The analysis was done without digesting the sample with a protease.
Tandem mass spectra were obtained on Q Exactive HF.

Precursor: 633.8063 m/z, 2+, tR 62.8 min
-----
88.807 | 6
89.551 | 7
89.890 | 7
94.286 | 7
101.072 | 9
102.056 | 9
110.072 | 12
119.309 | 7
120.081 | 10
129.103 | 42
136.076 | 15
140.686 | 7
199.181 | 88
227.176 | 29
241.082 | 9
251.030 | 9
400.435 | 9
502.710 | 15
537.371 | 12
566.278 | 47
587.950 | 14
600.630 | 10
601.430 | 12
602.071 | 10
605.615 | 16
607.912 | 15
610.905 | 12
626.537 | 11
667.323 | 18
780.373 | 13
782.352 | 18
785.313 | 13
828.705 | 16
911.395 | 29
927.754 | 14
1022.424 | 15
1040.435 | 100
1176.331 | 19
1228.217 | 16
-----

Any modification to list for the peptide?
No modification to report.

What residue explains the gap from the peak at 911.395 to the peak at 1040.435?
Between the peaks lies a gap of 129.040, matching glutamate (E), for which the residue mass is 129.043.

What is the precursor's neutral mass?
1265.598 Da; that is (m/z − 1.00728) times 2.

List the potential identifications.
{"LLEEDTPRYM": "near certain, 99%"}

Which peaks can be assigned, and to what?
y4 (566.278); y5 (667.323); y6 (782.352); y7 (911.395); y8 (1040.435); b2 (227.176); y8-H2O (1022.424); b7-H2O (780.373); a2 (199.181); imm(E) (102.056); imm(Y) (136.076)

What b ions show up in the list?
b2.

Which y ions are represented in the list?
y4, y5, y6, y7 and y8.

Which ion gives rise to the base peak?
The m/z 1040.435 peak is y8, meaning the last 8 residues (EEDTPRYM), charge 1+.